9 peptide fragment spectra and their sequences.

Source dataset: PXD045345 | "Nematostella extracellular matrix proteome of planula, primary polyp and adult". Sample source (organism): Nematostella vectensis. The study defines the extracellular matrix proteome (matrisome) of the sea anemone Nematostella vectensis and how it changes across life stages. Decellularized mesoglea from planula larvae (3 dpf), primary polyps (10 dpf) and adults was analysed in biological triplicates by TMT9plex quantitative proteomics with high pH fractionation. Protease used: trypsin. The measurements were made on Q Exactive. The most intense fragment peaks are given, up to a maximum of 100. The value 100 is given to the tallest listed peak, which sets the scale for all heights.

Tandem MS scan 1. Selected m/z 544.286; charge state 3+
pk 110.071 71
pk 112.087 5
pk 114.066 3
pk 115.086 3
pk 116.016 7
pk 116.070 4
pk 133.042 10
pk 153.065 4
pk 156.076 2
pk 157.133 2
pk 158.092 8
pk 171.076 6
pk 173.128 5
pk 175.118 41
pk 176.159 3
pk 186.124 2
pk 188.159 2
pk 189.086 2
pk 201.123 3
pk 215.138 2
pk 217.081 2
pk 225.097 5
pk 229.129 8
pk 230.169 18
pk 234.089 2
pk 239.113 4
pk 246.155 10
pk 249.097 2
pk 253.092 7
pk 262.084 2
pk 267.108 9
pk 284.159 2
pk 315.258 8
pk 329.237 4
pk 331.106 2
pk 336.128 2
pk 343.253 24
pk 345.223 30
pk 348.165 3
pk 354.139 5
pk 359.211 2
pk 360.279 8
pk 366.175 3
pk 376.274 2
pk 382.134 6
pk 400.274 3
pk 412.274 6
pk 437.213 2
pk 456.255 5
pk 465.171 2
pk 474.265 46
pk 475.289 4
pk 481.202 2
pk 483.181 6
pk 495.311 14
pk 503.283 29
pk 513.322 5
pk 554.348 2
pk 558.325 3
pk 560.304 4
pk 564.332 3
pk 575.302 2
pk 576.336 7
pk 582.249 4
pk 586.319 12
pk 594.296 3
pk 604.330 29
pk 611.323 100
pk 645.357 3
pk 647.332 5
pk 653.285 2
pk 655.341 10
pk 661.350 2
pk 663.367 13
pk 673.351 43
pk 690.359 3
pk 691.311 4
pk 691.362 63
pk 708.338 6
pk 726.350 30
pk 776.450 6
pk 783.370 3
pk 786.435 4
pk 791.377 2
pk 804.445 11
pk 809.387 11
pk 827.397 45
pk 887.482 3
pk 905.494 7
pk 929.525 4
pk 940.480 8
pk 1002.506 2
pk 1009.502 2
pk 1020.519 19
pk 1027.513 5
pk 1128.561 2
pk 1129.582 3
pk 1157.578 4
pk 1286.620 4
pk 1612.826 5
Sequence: (+229.16)-IC(+57.02)TSITDHEVAR
Confidence in the match: 99%
Modified residues: a TMT 6/10/11-plex tag on the N-terminus and carbamidomethylation on C2 | Calculated monoisotopic mass: 1629.8347 Da | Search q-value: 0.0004 | Observed mass: 1629.836 Da | Residues whose order the peaks leave open: none
What each peak is: {"175.118": "y1 +R", "246.155": "y2 +A", "345.223": "y3 +V", "474.265": "y4 +E", "611.323": "y5 +H", "726.350": "y6 +D", "827.397": "y7 +T", "940.480": "y8 +I", "1027.513": "y9 +S", "1128.561": "y10 +T", "343.253": "b1 +(+229.16)-I", "503.283": "b2 +C(+57.02)", "604.330": "b3 +T", "691.362": "b4 +S", "804.445": "b5 +I", "905.494": "b6 +T", "1020.519": "b7 +D", "1157.578": "b8 +H", "1286.620": "b9 +E", "158.092": "y1-NH3", "229.129": "y2-NH3", "456.255": "y4-H2O", "594.296": "y5-NH3", "708.338": "y6-H2O", "809.387": "y7-H2O", "1009.502": "y9-H2O", "586.319": "b3-H2O", "673.351": "b4-H2O", "786.435": "b5-H2O", "887.482": "b6-H2O", "1002.506": "b7-H2O", "315.258": "a1", "475.289": "a2", "576.336": "a3", "663.367": "a4", "776.450": "a5", "1129.582": "a8", "171.076": "int(TS-H2O)", "173.128": "int(SI-CO)", "189.086": "int(TS)", "201.123": "int(SI)", "215.138": "int(IT)", "217.081": "int(TD)", "225.097": "int(DH-CO)", "234.089": "int(C(+57.02)T-CO)", "239.113": "int(HE-CO)", "249.097": "int(HE-H2O)", "253.092": "int(DH)", "262.084": "int(C(+57.02)T)", "267.108": "int(HE)", "336.128": "int(TDH-H2O)", "348.165": "int(HEV-H2O)", "354.139": "int(TDH)", "366.175": "int(HEV)", "382.134": "int(DHE)", "437.213": "int(HEVA)", "481.202": "int(DHEV)", "483.181": "int(TDHE)", "110.071": "imm(H)", "112.087": "imm(R-NH3)", "133.042": "imm(C(cam))", "230.169": "cleaved tag"}

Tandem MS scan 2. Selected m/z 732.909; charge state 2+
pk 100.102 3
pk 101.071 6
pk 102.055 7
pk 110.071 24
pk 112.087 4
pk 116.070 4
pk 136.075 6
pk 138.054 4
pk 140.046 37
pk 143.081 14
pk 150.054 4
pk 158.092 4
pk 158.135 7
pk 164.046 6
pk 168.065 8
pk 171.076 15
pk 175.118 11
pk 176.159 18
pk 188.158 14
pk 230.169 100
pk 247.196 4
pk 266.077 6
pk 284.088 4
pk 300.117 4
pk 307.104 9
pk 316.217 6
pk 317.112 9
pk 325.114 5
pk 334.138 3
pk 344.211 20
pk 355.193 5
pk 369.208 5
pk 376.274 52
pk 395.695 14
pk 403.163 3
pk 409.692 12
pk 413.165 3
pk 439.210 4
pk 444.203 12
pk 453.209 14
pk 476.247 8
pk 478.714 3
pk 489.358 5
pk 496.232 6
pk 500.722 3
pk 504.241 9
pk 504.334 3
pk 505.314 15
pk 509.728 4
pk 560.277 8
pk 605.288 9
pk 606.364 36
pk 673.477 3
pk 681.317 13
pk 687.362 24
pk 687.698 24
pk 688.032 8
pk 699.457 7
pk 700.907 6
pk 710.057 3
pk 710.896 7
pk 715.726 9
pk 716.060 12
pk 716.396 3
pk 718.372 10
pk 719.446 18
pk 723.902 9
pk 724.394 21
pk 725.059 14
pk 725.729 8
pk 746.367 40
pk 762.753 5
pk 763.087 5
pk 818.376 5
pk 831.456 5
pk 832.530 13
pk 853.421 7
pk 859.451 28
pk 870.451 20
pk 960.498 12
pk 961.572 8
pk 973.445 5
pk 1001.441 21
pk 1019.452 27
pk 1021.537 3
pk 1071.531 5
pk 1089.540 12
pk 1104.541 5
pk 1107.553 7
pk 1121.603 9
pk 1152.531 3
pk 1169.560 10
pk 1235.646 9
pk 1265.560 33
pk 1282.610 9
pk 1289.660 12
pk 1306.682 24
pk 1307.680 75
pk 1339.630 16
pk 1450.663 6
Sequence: (+229.16)-NC(+57.02)ELITEK(+229.16)
Confidence in the match: 99%
Modified residues: a TMT 6/10/11-plex tag on the N-terminus, carbamidomethylation on C2 and a TMT 6/10/11-plex tag on K8 | Calculated monoisotopic mass: 1463.8060 Da | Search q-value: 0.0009 | Observed mass: 1463.803 Da | Residues whose order the peaks leave open: none
What each peak is: {"376.274": "y1 +K(+229.16)", "505.314": "y2 +E", "606.364": "y3 +T", "719.446": "y4 +I", "832.530": "y5 +L", "961.572": "y6 +E", "1121.603": "y7 +C(+57.02)", "344.211": "b1 +(+229.16)-N", "504.241": "b2 +C(+57.02)", "746.367": "b4 +EL", "859.451": "b5 +I", "960.498": "b6 +T", "1089.540": "b7 +E", "1071.531": "b7-H2O", "316.217": "a1", "476.247": "a2", "605.288": "a3", "718.372": "a4", "831.456": "a5", "723.902": "precursor-H2O 2+", "724.394": "precursor-NH3 2+", "403.163": "int(C(+57.02)EL)", "102.055": "imm(E)", "230.169": "cleaved tag"}

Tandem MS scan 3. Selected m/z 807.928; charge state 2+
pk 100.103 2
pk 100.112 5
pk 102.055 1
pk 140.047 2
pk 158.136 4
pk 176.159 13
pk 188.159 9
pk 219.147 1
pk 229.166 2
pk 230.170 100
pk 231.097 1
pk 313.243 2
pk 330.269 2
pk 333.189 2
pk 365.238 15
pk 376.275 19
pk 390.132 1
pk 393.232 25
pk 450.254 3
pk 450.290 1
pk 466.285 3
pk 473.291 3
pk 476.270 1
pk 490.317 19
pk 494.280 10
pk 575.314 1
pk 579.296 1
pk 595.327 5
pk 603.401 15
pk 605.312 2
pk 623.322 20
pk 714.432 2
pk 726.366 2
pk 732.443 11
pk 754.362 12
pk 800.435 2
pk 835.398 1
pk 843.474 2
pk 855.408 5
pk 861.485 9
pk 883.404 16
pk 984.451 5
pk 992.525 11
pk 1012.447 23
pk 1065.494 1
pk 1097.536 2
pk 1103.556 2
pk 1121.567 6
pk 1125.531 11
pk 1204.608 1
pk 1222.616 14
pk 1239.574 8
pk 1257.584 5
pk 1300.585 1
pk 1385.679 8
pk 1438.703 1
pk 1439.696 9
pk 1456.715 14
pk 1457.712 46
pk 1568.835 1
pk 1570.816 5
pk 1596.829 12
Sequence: (+229.16)-YTEMEELNK(+229.16)
Confidence in the match: 99%
Modified residues: a TMT 6/10/11-plex tag on the N-terminus and a TMT 6/10/11-plex tag on K9 | Calculated monoisotopic mass: 1613.8377 Da | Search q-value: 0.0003 | Observed mass: 1613.841 Da | Residues whose order the peaks leave open: none
What each peak is: {"376.275": "y1 +K(+229.16)", "490.317": "y2 +N", "603.401": "y3 +L", "732.443": "y4 +E", "861.485": "y5 +E", "992.525": "y6 +M", "1121.567": "y7 +E", "1222.616": "y8 +T", "393.232": "b1 +(+229.16)-Y", "494.280": "b2 +T", "623.322": "b3 +E", "754.362": "b4 +M", "883.404": "b5 +E", "1012.447": "b6 +E", "1125.531": "b7 +L", "1239.574": "b8 +N", "473.291": "y2-NH3", "714.432": "y4-H2O", "843.474": "y5-H2O", "1103.556": "y7-H2O", "1204.608": "y8-H2O", "476.270": "b2-H2O", "605.312": "b3-H2O", "365.238": "a1", "466.285": "a2", "595.327": "a3", "726.366": "a4", "855.408": "a5", "984.451": "a6", "1097.536": "a7", "231.097": "int(TE)", "390.132": "int(EME)", "102.055": "imm(E)", "230.170": "cleaved tag"}

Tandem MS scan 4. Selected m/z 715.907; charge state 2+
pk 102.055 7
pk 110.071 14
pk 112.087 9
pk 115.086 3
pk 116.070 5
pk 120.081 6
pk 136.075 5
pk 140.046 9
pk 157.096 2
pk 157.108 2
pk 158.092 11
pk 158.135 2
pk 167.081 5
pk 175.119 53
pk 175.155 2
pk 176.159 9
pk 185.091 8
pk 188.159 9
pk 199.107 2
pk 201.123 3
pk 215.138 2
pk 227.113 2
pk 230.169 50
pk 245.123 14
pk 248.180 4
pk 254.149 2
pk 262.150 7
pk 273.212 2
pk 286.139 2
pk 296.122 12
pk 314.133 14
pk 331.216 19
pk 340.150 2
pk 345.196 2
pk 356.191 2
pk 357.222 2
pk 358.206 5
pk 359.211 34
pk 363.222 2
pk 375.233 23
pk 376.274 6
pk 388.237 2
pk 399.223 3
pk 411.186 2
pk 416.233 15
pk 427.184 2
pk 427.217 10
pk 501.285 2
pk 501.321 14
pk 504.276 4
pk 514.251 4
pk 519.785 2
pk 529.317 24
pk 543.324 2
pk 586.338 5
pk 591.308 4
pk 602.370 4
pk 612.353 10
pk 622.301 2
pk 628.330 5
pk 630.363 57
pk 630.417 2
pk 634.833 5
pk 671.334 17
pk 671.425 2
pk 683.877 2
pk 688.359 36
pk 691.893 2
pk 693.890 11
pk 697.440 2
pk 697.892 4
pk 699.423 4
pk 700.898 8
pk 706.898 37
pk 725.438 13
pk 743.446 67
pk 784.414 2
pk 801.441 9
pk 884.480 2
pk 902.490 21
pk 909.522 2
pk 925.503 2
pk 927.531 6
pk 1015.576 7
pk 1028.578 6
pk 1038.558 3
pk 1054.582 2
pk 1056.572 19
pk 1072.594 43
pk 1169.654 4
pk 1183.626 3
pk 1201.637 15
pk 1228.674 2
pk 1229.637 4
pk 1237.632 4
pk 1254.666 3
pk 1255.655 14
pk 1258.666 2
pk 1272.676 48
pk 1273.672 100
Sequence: (+229.16)-EGLTIPSELSR
Confidence in the match: 99%
Modified residues: a TMT 6/10/11-plex tag on the N-terminus | Calculated monoisotopic mass: 1429.7979 Da | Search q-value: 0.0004 | Observed mass: 1429.799 Da | Residues whose order the peaks leave open: none
What each peak is: {"175.119": "y1 +R", "262.150": "y2 +S", "375.233": "y3 +L", "504.276": "y4 +E", "591.308": "y5 +S", "688.359": "y6 +P", "801.441": "y7 +I", "902.490": "y8 +T", "1015.576": "y9 +L", "1072.594": "y10 +G", "359.211": "b1 +(+229.16)-E", "416.233": "b2 +G", "529.317": "b3 +L", "630.363": "b4 +T", "743.446": "b5 +I", "927.531": "b7 +PS", "1056.572": "b8 +E", "1169.654": "b9 +L", "157.108": "y1-H2O", "158.092": "y1-NH3", "245.123": "y2-NH3", "357.222": "y3-H2O", "358.206": "y3-NH3", "671.334": "y6-NH3", "784.414": "y7-NH3", "884.480": "y8-H2O", "1054.582": "y10-H2O", "612.353": "b4-H2O", "725.438": "b5-H2O", "909.522": "b7-H2O", "1038.558": "b8-H2O", "331.216": "a1", "388.237": "a2", "501.321": "a3", "602.370": "a4", "1028.578": "a8", "706.898": "precursor-H2O 2+", "157.096": "int(PS-CO)", "167.081": "int(PS-H2O)", "185.091": "int(PS)", "201.123": "int(LS)", "215.138": "int(LT)", "296.122": "int(PSE-H2O)", "314.133": "int(PSE)", "399.223": "int(TIPS)", "427.217": "int(IPSE)", "514.251": "int(PSELS)", "102.055": "imm(E)", "112.087": "imm(R-NH3)", "230.169": "cleaved tag"}

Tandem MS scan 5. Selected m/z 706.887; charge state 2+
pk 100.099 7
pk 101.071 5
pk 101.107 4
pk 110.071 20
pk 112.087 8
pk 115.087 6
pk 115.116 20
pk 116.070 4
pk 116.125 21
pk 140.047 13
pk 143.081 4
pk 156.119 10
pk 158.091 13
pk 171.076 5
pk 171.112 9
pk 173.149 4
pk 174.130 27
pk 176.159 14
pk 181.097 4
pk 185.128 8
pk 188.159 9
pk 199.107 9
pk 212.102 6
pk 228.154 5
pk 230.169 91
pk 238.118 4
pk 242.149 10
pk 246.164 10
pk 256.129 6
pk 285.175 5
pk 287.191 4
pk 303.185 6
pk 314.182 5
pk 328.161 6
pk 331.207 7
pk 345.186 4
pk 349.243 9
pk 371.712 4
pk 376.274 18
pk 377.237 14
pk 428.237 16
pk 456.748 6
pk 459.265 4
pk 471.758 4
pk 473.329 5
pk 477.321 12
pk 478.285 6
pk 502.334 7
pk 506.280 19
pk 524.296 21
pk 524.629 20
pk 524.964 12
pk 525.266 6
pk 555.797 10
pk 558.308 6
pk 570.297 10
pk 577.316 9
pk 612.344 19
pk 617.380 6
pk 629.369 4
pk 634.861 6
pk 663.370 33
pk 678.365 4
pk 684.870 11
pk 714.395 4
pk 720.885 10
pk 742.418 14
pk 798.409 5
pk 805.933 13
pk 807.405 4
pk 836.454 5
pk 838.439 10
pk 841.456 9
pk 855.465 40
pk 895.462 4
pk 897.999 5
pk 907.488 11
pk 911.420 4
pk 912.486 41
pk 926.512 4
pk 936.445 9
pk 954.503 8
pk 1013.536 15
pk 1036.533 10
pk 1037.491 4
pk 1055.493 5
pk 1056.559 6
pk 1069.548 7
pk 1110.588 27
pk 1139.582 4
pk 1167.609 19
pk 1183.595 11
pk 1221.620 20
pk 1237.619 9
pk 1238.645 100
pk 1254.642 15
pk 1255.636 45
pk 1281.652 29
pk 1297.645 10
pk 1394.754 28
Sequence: (+229.16)-FEAETETK(+229.16)
Confidence in the match: 90%
Modified residues: a TMT 6/10/11-plex tag on the N-terminus and a TMT 6/10/11-plex tag on K8 | Calculated monoisotopic mass: 1411.7601 Da | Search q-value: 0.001 | Observed mass: 1411.759 Da | Residues whose order the peaks leave open: E4-T5
What each peak is: {"376.274": "y1 +K(+229.16)", "477.321": "y2 +T", "836.454": "y5 +ETE", "907.488": "y6 +A", "1036.533": "y7 +E", "377.237": "b1 +(+229.16)-F", "506.280": "b2 +E", "577.316": "b3 +A", "807.405": "b5 +ET", "936.445": "b6 +E", "1037.491": "b7 +T", "349.243": "a1", "478.285": "a2", "230.169": "cleaved tag"}

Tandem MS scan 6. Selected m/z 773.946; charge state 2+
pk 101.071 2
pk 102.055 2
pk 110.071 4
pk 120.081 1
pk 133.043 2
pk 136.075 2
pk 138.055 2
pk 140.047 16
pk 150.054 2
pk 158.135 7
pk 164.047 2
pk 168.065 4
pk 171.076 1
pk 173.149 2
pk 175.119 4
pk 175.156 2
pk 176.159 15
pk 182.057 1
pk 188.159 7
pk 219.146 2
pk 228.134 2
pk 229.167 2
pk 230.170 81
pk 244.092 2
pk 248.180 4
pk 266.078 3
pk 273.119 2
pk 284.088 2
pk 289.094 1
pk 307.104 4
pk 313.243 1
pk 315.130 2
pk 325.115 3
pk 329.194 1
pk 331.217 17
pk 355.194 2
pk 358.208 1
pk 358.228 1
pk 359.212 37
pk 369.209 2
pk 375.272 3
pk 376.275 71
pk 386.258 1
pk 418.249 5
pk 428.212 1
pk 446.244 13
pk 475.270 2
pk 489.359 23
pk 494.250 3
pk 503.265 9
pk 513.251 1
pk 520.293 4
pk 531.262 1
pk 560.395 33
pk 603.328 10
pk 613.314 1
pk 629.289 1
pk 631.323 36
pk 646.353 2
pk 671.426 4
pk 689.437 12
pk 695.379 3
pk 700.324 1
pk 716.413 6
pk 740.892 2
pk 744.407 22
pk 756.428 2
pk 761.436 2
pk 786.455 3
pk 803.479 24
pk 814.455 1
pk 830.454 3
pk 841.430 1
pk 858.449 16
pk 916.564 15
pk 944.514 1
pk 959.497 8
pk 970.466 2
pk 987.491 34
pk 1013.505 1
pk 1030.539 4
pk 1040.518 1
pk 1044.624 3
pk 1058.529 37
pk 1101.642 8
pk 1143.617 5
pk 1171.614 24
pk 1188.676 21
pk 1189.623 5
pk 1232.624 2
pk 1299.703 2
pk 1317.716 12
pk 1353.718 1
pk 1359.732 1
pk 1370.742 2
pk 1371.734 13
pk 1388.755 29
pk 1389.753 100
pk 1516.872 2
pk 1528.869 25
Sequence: (+229.16)-ESGQLNEAIK(+229.16)
Confidence in the match: 99%
Modified residues: a TMT 6/10/11-plex tag on the N-terminus and a TMT 6/10/11-plex tag on K10 | Calculated monoisotopic mass: 1545.8768 Da | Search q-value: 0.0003 | Observed mass: 1545.877 Da | Residues whose order the peaks leave open: none
What each peak is: {"376.275": "y1 +K(+229.16)", "489.359": "y2 +I", "560.395": "y3 +A", "689.437": "y4 +E", "803.479": "y5 +N", "916.564": "y6 +L", "1044.624": "y7 +Q", "1101.642": "y8 +G", "1188.676": "y9 +S", "359.212": "b1 +(+229.16)-E", "446.244": "b2 +S", "503.265": "b3 +G", "631.323": "b4 +Q", "744.407": "b5 +L", "858.449": "b6 +N", "987.491": "b7 +E", "1058.529": "b8 +A", "1171.614": "b9 +I", "671.426": "y4-H2O", "786.455": "y5-NH3", "613.314": "b4-H2O", "841.430": "b6-NH3", "970.466": "b7-NH3", "1040.518": "b8-H2O", "331.217": "a1", "418.249": "a2", "475.270": "a3", "603.328": "a4", "716.413": "a5", "830.454": "a6", "959.497": "a7", "1030.539": "a8", "1143.617": "a9", "228.134": "int(LN)", "244.092": "int(NE)", "273.119": "int(SGQ)", "315.130": "int(NEA)", "428.212": "int(LNEA)", "101.071": "imm(Q)", "102.055": "imm(E)", "230.170": "cleaved tag"}

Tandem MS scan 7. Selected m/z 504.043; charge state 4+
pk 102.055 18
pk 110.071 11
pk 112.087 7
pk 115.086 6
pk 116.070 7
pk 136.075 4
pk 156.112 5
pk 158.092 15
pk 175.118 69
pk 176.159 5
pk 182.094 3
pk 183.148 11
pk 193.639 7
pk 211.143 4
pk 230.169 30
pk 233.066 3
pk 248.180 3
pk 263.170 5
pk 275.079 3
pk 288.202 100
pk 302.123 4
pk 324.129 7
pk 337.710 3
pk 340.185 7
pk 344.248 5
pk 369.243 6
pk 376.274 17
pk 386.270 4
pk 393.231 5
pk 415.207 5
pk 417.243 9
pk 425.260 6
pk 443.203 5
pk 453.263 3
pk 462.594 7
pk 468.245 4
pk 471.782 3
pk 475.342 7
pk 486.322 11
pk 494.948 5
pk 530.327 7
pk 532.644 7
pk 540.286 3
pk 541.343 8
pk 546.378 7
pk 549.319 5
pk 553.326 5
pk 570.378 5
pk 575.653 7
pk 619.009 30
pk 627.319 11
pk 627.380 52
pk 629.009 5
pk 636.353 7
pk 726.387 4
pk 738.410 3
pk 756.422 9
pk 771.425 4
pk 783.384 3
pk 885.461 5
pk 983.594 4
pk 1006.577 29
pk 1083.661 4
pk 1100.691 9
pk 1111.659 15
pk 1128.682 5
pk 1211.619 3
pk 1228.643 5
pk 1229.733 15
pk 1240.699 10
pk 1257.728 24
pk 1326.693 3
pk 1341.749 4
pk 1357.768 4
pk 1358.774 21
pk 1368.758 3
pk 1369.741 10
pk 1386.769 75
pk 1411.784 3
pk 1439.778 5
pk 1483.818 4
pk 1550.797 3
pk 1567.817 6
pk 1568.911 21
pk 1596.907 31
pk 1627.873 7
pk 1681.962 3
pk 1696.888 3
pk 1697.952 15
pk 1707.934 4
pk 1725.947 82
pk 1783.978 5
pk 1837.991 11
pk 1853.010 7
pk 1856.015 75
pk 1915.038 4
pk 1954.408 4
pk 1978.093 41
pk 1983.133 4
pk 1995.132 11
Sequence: (+229.16)-RPSSNK(+229.16)EEPIEIR
Confidence in the match: 99%
Modified residues: a TMT 6/10/11-plex tag on the N-terminus and a TMT 6/10/11-plex tag on K6 | Calculated monoisotopic mass: 2012.1420 Da | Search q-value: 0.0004 | Observed mass: 2012.143 Da | Residues whose order the peaks leave open: P2-N5
What each peak is: {"175.118": "y1 +R", "288.202": "y2 +I", "417.243": "y3 +E", "530.327": "y4 +I", "627.380": "y5 +P", "756.422": "y6 +E", "885.461": "y7 +E", "1627.873": "y12", "386.270": "b1 +(+229.16)-R", "193.639": "b1 2+", "771.425": "b5", "1128.682": "b6 +K(+229.16)", "1257.728": "b7 +E", "1386.769": "b8 +E", "1483.818": "b9 +P", "1596.907": "b10 +I", "1725.947": "b11 +E", "158.092": "y1-NH3", "738.410": "y6-H2O", "553.326": "b3-NH3", "1111.659": "b6-NH3", "1240.699": "b7-NH3", "1368.758": "b8-H2O", "1369.741": "b8-NH3", "1707.934": "b11-H2O", "1100.691": "a6", "1229.733": "a7", "1358.774": "a8", "1568.911": "a10", "1697.952": "a11", "183.148": "int(PI-CO)", "211.143": "int(PI)", "340.185": "int(EPI)", "102.055": "imm(E)", "112.087": "imm(R-NH3)", "230.169": "cleaved tag"}

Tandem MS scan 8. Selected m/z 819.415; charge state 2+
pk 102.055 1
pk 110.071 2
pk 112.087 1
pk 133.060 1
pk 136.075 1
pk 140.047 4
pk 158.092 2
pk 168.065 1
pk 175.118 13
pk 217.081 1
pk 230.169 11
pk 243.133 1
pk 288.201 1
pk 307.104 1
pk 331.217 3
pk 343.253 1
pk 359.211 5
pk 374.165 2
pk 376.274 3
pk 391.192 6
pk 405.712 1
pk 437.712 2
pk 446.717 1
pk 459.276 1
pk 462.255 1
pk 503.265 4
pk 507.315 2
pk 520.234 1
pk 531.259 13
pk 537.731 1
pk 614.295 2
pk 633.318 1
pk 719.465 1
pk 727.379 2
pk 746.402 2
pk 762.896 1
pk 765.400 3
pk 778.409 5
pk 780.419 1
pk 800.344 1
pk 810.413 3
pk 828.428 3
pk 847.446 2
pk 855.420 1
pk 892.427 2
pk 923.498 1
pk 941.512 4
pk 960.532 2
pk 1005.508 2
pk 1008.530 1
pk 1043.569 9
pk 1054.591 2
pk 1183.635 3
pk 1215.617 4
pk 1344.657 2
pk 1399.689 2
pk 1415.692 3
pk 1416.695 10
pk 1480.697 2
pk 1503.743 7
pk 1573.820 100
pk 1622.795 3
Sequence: (+229.16)-EGDM(+15.99)LTLLESER
Confidence in the match: 99%
Modified residues: a TMT 6/10/11-plex tag on the N-terminus and oxidation on M4 | Calculated monoisotopic mass: 1636.8181 Da | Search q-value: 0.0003 | Observed mass: 1636.815 Da | Residues whose order the peaks leave open: G2-D3, S10-E11
What each peak is: {"175.118": "y1 +R", "391.192": "y3 +SE", "520.234": "y4 +E", "633.318": "y5 +L", "746.402": "y6 +L", "847.446": "y7 +T", "960.532": "y8 +L", "359.211": "b1 +(+229.16)-E", "531.259": "b3 +GD", "892.427": "b6 +M(+15.99)LT", "1005.508": "b7 +L", "158.092": "y1-NH3", "374.165": "y3-NH3", "1043.569": "y9-CH4SO", "1215.617": "y11-CH4SO", "614.295": "b4-CH4SO", "727.379": "b5-CH4SO", "828.428": "b6-CH4SO", "941.512": "b7-CH4SO", "1054.591": "b8-CH4SO", "1183.635": "b9-CH4SO", "331.217": "a1", "503.265": "a3", "810.413": "precursor-H2O 2+", "102.055": "imm(E)", "112.087": "imm(R-NH3)", "230.169": "cleaved tag"}

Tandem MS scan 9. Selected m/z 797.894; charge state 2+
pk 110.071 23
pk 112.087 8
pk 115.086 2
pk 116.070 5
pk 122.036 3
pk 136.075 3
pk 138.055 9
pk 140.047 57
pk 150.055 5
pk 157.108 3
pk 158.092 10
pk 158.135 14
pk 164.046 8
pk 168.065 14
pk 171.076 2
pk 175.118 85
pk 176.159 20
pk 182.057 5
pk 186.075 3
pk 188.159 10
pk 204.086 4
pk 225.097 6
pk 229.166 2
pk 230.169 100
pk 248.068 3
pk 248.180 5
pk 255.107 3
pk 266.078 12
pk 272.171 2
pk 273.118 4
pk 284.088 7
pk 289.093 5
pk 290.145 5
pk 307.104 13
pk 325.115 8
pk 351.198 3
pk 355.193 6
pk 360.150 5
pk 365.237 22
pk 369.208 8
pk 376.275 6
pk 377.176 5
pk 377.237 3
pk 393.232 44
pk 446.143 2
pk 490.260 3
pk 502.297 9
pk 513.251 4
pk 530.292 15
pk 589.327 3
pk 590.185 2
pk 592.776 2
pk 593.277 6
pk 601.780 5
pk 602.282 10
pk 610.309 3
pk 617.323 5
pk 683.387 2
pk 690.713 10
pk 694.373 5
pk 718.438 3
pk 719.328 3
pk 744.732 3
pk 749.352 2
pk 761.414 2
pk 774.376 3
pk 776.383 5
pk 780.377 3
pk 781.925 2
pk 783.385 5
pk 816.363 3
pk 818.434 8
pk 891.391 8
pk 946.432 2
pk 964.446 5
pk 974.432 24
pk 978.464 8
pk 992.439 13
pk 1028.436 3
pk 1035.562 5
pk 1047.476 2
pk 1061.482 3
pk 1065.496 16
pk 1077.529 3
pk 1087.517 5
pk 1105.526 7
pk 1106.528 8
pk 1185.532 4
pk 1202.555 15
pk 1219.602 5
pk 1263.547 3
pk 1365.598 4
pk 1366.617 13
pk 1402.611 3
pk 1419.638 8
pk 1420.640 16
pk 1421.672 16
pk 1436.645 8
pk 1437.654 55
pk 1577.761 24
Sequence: (+229.16)-YHSC(+57.02)GGTLISDR
Confidence in the match: 99%
Modified residues: a TMT 6/10/11-plex tag on the N-terminus and carbamidomethylation on C4 | Calculated monoisotopic mass: 1593.7772 Da | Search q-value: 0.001 | Observed mass: 1593.773 Da | Residues whose order the peaks leave open: none
What each peak is: {"175.118": "y1 +R", "290.145": "y2 +D", "377.176": "y3 +S", "490.260": "y4 +I", "761.414": "y7 +GTL", "818.434": "y8 +G", "978.464": "y9 +C(+57.02)", "1065.496": "y10 +S", "1202.555": "y11 +H", "601.780": "y11 2+", "393.232": "b1 +(+229.16)-Y", "530.292": "b2 +H", "617.323": "b3 +S", "891.391": "b6 +C(+57.02)GG", "992.439": "b7 +T", "1105.526": "b8 +L", "157.108": "y1-H2O", "158.092": "y1-NH3", "273.118": "y2-NH3", "360.150": "y3-NH3", "1047.476": "y10-H2O", "1185.532": "y11-NH3", "592.776": "y11-H2O 2+", "816.363": "b5-H2O", "974.432": "b7-H2O", "1087.517": "b8-H2O", "365.237": "a1", "502.297": "a2", "589.327": "a3", "964.446": "a7", "1077.529": "a8", "110.071": "imm(H)", "112.087": "imm(R-NH3)", "136.075": "imm(Y)", "230.169": "cleaved tag", "1106.528": "b8 isotope"}